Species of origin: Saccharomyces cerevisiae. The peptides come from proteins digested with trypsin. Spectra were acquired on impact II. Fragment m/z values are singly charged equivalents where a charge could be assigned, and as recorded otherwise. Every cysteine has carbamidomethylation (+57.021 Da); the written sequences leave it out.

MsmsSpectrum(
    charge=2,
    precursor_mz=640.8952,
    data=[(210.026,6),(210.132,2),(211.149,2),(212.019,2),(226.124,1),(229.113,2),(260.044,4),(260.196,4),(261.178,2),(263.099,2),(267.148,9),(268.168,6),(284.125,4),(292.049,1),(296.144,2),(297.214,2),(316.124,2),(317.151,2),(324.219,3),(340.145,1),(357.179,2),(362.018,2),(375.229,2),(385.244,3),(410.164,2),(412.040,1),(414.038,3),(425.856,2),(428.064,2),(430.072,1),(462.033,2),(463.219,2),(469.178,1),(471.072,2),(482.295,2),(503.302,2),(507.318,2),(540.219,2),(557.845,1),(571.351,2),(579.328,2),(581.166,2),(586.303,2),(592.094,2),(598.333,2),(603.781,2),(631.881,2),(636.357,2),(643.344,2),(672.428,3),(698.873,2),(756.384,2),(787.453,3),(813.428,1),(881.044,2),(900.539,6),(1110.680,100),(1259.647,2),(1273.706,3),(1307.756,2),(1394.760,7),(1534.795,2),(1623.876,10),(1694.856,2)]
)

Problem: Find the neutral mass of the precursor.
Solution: Using (m/z − 1.00728) × 2, the mass is 1279.776 Da.

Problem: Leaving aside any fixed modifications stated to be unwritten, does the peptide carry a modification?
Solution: Nope.

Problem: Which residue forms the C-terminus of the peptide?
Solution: It is lysine (K).

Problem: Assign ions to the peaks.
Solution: 260.196 is y2 | 672.428 is y6 | 787.453 is y7 | 900.539 is y8 | 507.318 is y9(2+) | 1110.680 is y10 | 268.168 is b3 | 631.881 is prec-H2O(2+)

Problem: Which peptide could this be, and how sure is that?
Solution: GLPLLDAELVIK
Reliability: 0.99
Other possibilities: n/a

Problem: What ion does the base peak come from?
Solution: m/z 1110.680 is due to y10, that is, the last 10 residues (PLLDAELVIK), charge 1+.

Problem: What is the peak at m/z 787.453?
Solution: At m/z 787.453: y7, corresponding to the last 7 residues (DAELVIK), charge 1+.

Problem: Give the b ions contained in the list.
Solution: b3.

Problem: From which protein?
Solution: Protein PET122, mitochondrial (PET122, P10355), residues 235 to 246.